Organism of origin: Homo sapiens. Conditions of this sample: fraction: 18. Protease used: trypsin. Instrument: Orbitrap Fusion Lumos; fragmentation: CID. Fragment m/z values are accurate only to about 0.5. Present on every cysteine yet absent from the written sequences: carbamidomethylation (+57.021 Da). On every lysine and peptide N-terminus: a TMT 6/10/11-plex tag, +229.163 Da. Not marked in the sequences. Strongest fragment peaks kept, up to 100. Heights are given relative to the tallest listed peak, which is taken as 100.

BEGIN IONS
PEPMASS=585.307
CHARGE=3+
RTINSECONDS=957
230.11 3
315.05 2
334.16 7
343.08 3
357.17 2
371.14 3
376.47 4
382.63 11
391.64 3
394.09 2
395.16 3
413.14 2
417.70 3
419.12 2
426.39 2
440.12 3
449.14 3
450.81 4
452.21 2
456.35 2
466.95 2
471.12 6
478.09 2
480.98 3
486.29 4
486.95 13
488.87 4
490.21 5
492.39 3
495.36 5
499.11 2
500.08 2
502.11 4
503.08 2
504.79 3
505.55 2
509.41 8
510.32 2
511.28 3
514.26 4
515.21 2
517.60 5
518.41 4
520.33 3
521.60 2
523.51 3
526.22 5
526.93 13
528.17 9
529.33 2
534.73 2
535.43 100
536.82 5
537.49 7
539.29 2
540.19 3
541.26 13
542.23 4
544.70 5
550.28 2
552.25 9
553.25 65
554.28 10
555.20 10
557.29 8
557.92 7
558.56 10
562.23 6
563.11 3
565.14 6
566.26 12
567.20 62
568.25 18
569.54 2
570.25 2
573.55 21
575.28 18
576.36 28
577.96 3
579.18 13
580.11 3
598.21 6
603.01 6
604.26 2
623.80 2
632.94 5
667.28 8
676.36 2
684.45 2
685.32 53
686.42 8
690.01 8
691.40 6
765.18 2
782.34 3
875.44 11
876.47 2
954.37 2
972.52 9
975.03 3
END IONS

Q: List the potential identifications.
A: HCASPPPSSNNK
Posterior probability: 0.99

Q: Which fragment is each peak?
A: y8++ at 535.43; b9-H2O++ or b9-NH3++ at 567.20; b4+ at 685.32; y7++ at 486.95; y9++ at 579.18; y6+ at 875.44; y7+ at 972.52; b4-H2O+ at 667.28; b4+ M+1 at 686.42; y4+ at 691.40; b3+ at 598.21; y2+ at 490.21; b5+ at 782.34; y6+ M+1 at 876.47; y3+ at 604.26

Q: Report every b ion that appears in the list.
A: b3, b4 and b5.